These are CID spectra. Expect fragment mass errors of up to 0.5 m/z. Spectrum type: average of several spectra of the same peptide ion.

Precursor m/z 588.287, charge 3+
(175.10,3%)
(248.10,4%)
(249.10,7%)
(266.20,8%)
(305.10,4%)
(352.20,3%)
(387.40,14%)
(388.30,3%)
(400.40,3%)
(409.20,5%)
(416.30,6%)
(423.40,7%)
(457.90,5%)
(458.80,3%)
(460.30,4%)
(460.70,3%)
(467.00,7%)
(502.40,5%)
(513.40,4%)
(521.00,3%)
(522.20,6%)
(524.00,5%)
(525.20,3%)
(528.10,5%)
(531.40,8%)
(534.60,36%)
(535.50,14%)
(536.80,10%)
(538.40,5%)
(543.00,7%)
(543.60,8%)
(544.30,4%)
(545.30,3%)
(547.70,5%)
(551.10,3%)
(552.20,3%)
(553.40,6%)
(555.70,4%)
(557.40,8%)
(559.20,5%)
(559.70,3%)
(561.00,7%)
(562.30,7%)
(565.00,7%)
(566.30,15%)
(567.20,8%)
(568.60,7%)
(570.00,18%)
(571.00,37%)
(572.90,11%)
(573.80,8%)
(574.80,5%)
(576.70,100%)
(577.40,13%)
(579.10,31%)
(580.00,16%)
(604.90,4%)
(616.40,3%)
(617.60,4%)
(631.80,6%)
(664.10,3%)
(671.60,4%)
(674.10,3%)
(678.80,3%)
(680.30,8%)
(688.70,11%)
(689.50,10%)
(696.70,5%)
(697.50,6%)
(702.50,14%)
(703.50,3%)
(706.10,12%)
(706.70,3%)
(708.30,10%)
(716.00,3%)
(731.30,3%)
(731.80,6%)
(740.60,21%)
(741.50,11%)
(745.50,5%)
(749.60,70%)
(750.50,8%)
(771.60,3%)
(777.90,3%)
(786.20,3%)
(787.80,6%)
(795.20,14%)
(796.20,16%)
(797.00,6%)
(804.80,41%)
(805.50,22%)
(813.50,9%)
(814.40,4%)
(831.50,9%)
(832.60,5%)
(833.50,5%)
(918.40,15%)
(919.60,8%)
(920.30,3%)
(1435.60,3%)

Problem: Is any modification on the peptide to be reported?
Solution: Modifications to report: none.

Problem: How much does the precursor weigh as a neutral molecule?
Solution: Multiplying (m/z − 1.00728) by 3 gives a neutral mass of 1761.839 Da.

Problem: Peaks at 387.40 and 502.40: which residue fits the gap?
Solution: It works out to 115.00, which fits aspartate (D) (residue mass 115.03).

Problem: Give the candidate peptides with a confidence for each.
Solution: HQSGPSNHSESIDLVR
Confidence: 99%
Could also be: none

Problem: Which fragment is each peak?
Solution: 175.10 [y1] | 387.40 [y3] | 502.40 [y4] | 702.50 [y6] | 831.50 [y7] | 918.40 [y8] | 706.10 [y13++] | 749.60 [y14++] | 266.20 [b2] | 708.30 [b7] | 423.40 [b8++] | 531.40 [b10++] | 688.70 [b13++] | 745.50 [b14++] | 795.20 [b15++] | 740.60 [y14-H2O++] | 536.80 [y15-H2O+++] | 248.10 [b2-H2O] | 249.10 [b2-NH3] | 804.80 [y15-H2O++ or y15-NH3++] | 813.50 [y15++ or y7-H2O] | 388.30 [y3 13C] | 703.50 [y6 13C] | 832.60 [y7 13C] | 919.60 [y8 13C]

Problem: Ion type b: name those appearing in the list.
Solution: b2, b7, b8, b10, b13, b14 and b15.